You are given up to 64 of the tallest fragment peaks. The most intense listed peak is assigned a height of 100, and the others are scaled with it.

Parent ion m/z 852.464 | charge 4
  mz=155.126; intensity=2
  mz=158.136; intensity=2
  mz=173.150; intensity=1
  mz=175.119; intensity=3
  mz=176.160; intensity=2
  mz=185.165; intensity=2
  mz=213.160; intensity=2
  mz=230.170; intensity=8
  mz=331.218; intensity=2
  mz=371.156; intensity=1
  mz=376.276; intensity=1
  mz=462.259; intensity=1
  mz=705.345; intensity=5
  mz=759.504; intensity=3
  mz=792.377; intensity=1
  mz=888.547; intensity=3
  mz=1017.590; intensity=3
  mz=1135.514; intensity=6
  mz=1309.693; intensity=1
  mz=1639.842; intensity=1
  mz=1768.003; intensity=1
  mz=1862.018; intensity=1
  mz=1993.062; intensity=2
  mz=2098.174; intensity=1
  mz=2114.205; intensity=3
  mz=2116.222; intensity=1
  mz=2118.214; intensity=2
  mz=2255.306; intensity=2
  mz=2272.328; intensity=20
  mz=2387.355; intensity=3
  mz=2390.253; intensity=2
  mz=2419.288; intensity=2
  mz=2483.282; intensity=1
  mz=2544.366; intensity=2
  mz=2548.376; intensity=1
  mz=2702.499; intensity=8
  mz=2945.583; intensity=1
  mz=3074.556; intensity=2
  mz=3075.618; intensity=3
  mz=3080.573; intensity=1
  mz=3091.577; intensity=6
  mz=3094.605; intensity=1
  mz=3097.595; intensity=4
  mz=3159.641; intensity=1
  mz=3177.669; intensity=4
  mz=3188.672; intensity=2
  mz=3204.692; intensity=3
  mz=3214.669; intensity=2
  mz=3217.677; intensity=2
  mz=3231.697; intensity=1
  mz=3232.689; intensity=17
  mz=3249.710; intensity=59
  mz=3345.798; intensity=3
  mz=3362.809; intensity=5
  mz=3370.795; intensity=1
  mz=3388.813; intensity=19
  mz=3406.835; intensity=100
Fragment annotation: 175.119 (y1 +R) | 759.504 (y4 +INK(tmt)) | 888.547 (y5 +E) | 1017.590 (y6 +E) | 1309.693 (y8 +YE) | 1768.003 (y10 +TK(tmt)) | 2272.328 (y12 +FK(tmt)) | 2387.355 (y13 +D) | 2702.499 (y16 +SVE) | 2945.583 (y18 +QD) | 331.218 (b1 +(tmt)-T) | 462.259 (b2 +M) | 705.345 (b4 +QD) | 792.377 (b5 +S) | 1135.514 (b8 +VED) | 1639.842 (b10 +FK(tmt)) | 2390.253 (b14) | 2255.306 (y12-NH3) | 3406.835 (precursor) | 230.170 (intact tag)
Peptide call: (tmt)-TMQDSVEDFK(tmt)TK(tmt)YEEEINK(tmt)R (confidence 0.99)
PTMs: a TMT 6/10/11-plex tag on the N-terminus, a TMT 6/10/11-plex tag on K10, a TMT 6/10/11-plex tag on K12 and a TMT 6/10/11-plex tag on K19
Monoisotopic mass: 3405.8261 Da
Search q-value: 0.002
Source protein: Keratin, type II cytoskeletal 4 (KRT4, P19013)
Location: 215-234
Organism: Homo sapiens

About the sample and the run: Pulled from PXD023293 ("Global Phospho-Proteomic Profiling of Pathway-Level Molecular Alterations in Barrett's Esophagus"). The biological material was derived from Homo sapiens. Conditions of this sample: material: esophageal biopsy; multiplexed: Barrett's esophagus, paired adjacent normal and non-Barrett's control biopsies. Digestion enzyme: trypsin. The mass spectrometer used for acquisition was Q Exactive HF-X. Fragments with a clear isotope pattern were recalculated as singly charged ions.